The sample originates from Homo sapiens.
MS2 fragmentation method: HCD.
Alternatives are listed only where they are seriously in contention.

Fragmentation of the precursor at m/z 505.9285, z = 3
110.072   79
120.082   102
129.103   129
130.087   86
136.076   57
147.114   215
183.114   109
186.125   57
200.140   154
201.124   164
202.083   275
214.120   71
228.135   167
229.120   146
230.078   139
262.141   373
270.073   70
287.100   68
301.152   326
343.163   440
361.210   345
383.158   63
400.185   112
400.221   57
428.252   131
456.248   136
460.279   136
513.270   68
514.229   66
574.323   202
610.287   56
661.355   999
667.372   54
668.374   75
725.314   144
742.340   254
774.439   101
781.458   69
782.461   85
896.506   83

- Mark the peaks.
  147.114 → y1
262.141 → y2
361.210 → y3
460.279 → y4
574.323 → y5
661.355 → y6
774.439 → y7
229.120 → b2
343.163 → b3
456.248 → b4
513.270 → b5
742.340 → b7
129.103 → y1-18
130.087 → y1-17
610.287 → b6-17
725.314 → b7-17
201.124 → a2
428.252 → a4
186.125 → int. NV-28
200.140 → int. NL-28
202.083 → int. SN
214.120 → int. NV
228.135 → int. NL
230.078 → int. DN
287.100 → int. GND
301.152 → int. SNV
400.185 → int. DNLG
400.221 → int. SNVV

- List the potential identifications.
  1) LDNLGNDLSNVVDK [99%]

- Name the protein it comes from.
  BPI fold-containing family A member 2 (BPIFA2, Q96DR5), residues 22 to 35.

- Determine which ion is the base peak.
  The peak at m/z 661.355 is y6: the last 6 residues (SNVVDK), charge 1+.

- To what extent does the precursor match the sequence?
  m/z (calc) = 505.9265; error = +4.0 ppm.